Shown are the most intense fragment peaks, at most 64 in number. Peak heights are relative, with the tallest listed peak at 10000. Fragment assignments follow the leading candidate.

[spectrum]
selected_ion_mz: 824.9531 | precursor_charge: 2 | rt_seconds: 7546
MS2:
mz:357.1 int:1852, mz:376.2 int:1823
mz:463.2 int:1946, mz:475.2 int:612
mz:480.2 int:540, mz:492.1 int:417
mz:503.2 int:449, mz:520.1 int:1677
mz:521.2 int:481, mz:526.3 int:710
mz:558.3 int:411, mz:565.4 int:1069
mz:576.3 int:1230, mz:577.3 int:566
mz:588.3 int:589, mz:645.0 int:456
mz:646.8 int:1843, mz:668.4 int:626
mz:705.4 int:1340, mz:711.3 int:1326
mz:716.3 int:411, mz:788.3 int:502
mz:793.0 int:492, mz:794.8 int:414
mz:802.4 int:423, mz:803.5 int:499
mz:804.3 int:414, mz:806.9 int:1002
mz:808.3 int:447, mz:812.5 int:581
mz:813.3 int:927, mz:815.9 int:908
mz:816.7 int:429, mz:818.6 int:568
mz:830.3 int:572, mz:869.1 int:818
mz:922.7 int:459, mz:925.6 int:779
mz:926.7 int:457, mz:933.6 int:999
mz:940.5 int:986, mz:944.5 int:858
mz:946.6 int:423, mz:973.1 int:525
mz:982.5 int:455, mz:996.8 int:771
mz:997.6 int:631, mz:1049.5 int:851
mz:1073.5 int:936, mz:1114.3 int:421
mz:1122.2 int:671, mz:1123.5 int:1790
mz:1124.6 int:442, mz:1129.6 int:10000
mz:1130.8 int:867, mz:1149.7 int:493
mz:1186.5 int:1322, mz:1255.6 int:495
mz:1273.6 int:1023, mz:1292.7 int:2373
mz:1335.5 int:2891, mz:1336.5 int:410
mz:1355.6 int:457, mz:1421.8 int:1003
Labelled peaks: 357.1 [b3] | 376.2 [y1] | 463.2 [y2] | 492.1 [a4] | 503.2 [b4-NH3] | 520.1 [b4] | 521.2 [b4 isotope] | 558.3 [y3-H2O] | 565.4 [y8²⁺] | 576.3 [y3] | 577.3 [y3 isotope] | 646.8 [y9²⁺] | 705.4 [y4] | 711.3 [y10²⁺] | 716.3 [b6] | 813.3 [b7-H2O] | 815.9 [precursor-H2O²⁺] | 818.6 [y5] | 933.6 [y6] | 944.5 [b8] | 1073.5 [b9] | 1129.6 [y8] | 1130.8 [y8 isotope] | 1186.5 [b10] | 1255.6 [b11-H2O] | 1273.6 [b11] | 1292.7 [y9] | 1421.8 [y10]
Candidate sequences:
#1 NIEYPVDLEISK(tmt) - 0.99
Modifications: a TMT 6/10/11-plex tag on K12 | Elemental formula: C72[13C]4H122N15[15N]O24 | Mass error: -0.4 ppm | Intensity explained: 62% | Cleavages seen: 9 of 11 | From protein: Ubiquitin carboxyl-terminal hydrolase 10 (USP10, Q14694) | Position in protein: 703-714 | Protein's organism: Homo sapiens | Stretches of unproven order: N1-I2, P5-V6

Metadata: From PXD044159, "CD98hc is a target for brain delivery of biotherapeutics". Species sampled: Homo sapiens. Proteolysis was carried out with trypsin. These are CID spectra acquired on Orbitrap Fusion. Expect fragment mass errors of up to 0.5 m/z.